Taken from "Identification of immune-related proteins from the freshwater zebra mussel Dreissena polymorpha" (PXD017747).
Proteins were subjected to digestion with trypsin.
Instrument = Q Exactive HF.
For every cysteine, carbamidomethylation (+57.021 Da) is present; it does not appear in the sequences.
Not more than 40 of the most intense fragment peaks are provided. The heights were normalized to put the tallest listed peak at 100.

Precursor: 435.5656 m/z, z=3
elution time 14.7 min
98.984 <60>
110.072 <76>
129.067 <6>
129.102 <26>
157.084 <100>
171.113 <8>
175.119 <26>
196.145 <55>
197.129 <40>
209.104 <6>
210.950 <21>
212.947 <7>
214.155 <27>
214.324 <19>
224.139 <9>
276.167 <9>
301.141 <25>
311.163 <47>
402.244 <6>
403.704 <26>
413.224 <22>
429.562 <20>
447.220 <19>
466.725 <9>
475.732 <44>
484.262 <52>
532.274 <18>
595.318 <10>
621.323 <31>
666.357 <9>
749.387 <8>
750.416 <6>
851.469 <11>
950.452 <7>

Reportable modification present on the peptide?
No, nothing to report.

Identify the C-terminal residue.
Arginine, symbol R.

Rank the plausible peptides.
QLLGSGGAHAHTR
Probability: 99%

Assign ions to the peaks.
110.072 -> imm H, 129.067 -> internal GA, 171.113 -> internal LG, 175.119 -> y1, 209.104 -> internal AH, 214.155 -> a2, 224.139 -> b2-H2O, 276.167 -> y2, 311.163 -> y5++, 403.704 -> y8++, 413.224 -> y3, 429.562 -> precursor-H2O+++, 447.220 -> y9++, 466.725 -> y10-H2O++, 475.732 -> y10++, 484.262 -> y4, 532.274 -> y11++, 595.318 -> b7-H2O, 621.323 -> y5, 666.357 -> b8-H2O, 749.387 -> y7, 950.452 -> y10

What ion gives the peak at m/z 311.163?
Ion: y5++. m/z: 311.163. Corresponds to the last 5 residues (HAHTR), charge 2+.

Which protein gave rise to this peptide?
Uncharacterized protein (DPMN_186676, A0A9D4I6R0), residues 795 to 807.